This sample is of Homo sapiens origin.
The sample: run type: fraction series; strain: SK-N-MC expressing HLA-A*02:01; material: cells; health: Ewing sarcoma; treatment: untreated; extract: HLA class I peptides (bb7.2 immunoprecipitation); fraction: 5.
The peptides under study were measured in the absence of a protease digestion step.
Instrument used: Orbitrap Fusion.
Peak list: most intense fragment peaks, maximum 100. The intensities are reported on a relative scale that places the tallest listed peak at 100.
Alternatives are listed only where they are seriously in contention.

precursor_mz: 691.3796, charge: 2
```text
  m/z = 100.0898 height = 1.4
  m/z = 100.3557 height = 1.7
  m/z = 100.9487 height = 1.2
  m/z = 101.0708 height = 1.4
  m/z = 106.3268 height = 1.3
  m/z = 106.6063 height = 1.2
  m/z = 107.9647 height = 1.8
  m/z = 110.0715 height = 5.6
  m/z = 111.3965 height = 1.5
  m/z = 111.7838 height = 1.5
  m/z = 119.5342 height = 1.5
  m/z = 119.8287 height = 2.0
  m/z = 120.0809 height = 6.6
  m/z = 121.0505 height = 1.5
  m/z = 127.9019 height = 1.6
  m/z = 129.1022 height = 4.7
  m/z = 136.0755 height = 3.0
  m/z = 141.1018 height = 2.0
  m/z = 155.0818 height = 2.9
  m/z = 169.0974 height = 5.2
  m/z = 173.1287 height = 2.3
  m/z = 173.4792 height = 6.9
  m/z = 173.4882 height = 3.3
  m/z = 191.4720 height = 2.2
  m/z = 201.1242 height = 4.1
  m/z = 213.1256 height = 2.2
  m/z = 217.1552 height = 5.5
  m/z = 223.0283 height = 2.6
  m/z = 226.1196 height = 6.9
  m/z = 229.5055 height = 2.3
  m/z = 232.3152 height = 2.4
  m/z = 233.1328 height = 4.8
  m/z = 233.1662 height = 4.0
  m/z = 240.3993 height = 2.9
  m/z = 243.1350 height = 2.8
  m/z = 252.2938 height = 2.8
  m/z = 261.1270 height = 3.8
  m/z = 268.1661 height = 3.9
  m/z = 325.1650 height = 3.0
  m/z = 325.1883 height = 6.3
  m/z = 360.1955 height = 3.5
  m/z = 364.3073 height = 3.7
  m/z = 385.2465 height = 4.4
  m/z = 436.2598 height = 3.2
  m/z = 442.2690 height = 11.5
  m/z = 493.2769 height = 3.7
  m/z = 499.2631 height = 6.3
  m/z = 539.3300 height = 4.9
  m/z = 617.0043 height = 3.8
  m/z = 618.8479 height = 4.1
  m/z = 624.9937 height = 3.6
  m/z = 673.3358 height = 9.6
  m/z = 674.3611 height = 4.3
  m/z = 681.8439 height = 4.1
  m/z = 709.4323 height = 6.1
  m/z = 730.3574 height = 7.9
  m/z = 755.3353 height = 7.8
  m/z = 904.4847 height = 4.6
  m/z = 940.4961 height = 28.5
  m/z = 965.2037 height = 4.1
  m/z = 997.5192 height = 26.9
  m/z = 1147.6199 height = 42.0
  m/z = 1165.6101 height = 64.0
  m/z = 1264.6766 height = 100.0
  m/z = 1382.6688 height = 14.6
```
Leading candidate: M[Oxidation]LVGQGAGPLGPAVV (confidence 0.99)
PTMs: oxidation on M1; Elemental formula: C61H104N16O18S; Observed mass: 1380.745 Da; Order taken from the database: M1-L2, G4-A7, P9-L10, P12-A13
Fragment ions:
- 1264.6766: b14
- 1165.6101: b13
- 940.4961: b10
- 997.5192: b11
- 442.2690: y5
- 673.3358: b7
- 730.3574: b8
- 226.1196: internal AGP
- 325.1883: internal GPLG
- 709.4323: y8
- 217.1552: y2
- 169.0974: internal PA
- 233.1328: a2
- 385.2465: y4
- 268.1661: internal GPL
- 261.1270: b2
- 360.1955: b3
- 436.2598: internal PLGPA
- 155.0818: internal GP
- 141.1018: internal PA-CO
- 101.0708: imm Q